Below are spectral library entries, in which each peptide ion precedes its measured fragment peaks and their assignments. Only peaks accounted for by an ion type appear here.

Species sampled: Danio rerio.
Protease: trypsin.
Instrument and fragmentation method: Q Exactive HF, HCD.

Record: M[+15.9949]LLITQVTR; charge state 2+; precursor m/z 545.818
175.1195	24	y(1)
201.1237	78	int. VT
228.1327	12	int. QV
233.1319	79	a(2)
261.1271	64	b(2)
310.2125	25	b(3)-CH4SO
374.2124	52	b(3)
503.2965	18	y(4)
604.3365	67	y(5)
717.4264	100	y(6)
830.5091	87	y(7)
Confidence in the match: 0.99